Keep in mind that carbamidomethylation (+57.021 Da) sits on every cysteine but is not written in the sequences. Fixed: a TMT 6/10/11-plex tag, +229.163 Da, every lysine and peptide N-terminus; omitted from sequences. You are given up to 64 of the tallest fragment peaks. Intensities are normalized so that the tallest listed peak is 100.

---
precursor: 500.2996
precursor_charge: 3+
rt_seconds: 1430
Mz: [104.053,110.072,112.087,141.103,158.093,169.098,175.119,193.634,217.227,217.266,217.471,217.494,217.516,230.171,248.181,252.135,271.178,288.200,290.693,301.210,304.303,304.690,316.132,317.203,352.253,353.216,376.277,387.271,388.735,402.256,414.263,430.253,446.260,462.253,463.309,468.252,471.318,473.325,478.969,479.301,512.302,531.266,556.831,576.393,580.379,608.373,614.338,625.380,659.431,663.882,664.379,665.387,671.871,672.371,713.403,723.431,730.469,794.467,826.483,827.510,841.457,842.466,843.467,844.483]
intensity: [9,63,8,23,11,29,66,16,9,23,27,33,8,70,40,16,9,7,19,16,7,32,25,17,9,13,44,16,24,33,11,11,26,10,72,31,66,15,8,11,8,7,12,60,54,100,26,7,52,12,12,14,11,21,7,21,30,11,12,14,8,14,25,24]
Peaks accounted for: 608.373 b4+ | 463.309 y2+ | 230.171 whole tag | 471.318 b3+ | 110.072 Imm-H | 576.393 y3+ | 580.379 a4+ | 659.431 y4-CH4SO+ | 376.277 y1+ | 304.690 b4++ | 730.469 y5-CH4SO+ | 446.260 y6++ | 316.132 PAM(+15.99) internal | 388.735 b6++ | 723.431 y4+ | 301.210 b1+ | 353.216 b5++ | 414.263 y6-CH4SO++ | 794.467 y5+ | 479.301 prec-CH4SO+++ iso1 | 462.253 b7++ | 104.053 Imm-M | 478.969 prec-CH4SO+++
Peptide: ALGHPAM(+15.99)LSK
Probability correct: 99%
Chemical formula: C61[13C]8H117N15[15N]2O17S
Monoisotopic mass: 1497.8743 Da
Precursor mass error: +1.8 ppm
Share of listed intensity explained: 54%
Bond coverage: 8 of 9
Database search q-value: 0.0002
Organism: Rattus norvegicus
Order not shown by the fragments: L2-G3

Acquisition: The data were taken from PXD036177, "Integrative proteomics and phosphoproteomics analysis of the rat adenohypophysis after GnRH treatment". The sample under study is from Rattus norvegicus. The proteins had been digested by trypsin. Acquisition: HCD on Q Exactive HF.